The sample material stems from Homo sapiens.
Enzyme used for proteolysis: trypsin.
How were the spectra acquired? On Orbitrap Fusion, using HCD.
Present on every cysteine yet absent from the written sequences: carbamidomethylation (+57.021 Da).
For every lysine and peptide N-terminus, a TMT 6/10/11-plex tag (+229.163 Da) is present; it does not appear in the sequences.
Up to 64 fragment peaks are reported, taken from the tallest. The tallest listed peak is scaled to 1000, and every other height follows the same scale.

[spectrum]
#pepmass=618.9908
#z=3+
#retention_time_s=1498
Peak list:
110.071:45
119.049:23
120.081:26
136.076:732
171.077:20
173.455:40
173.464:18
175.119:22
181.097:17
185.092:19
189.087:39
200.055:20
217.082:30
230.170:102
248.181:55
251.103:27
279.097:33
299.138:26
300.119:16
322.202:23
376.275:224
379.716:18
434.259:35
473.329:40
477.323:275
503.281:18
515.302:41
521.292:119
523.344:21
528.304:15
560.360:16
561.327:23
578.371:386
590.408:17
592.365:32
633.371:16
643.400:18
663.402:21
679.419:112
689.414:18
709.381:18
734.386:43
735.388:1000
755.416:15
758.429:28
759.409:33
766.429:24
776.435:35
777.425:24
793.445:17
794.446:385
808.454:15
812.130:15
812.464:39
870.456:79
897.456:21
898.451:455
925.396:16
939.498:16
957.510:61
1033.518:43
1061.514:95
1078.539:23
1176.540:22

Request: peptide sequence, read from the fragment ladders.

A neutral mass of 1853.951 Da follows from the precursor at m/z 618.9908 with charge 3+.

y ladder, read from the C-terminal end, beginning with water plus a proton (19.018):
y1 376.275: +357.257 = K(+229.16)
y2 477.323: +101.048 = T
y3 578.371: +101.048 = T
y4 679.419: +101.048 = T
y5 794.446: +115.027 = possibly D
y6 957.510: +163.064 = Y
Gap between the last y ion and the whole peptide (MH+): 897.45 = a gap (residues unknown)

Reading from the N-terminal end, the b series starts at a proton (1.007):
b2 434.259: +433.252 = a gap consistent with F + G, after taking off the terminal +229.16
b3 521.292: +87.033 = S
b5 735.388: +214.096 = a gap consistent with D + V
b6 898.451: +163.063 = Y
b7 1061.514: +163.063 = Y
b8 1176.540: +115.026 = possibly D

Putting the steps together: [433.252]S[214.096]YY[115.026]TTTK. This is not a full sequence.

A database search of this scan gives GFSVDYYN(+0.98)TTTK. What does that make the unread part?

Gap 433.252 -> (+229.16)-GF (433.253)
Gap 214.096 -> VD (214.095)
Gap 115.026 -> N(+0.98) (115.027)
The peptide's calculated mass is 1853.945 Da.

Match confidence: secure, 99%
Peak assignments: F immonium = 120.081, Y immonium = 136.076, internal N(+0.98)T-CO = 189.087, internal N(+0.98)T = 217.082, tag ion = 230.170, internal DY-CO = 251.103, internal DY = 279.097, y1 = 376.275, b2 = 434.259, y2 = 477.323, b3-H2O = 503.281, b3 = 521.292, y3-H2O = 560.360, y3 = 578.371, y4 = 679.419, b5 = 735.388, y5-H2O = 776.435, y5-NH3 = 777.425, y5 = 794.446, a6 = 870.456, b6 = 898.451, y6-H2O = 939.498, y6 = 957.510, a7 = 1033.518, b7 = 1061.514, b8 = 1176.540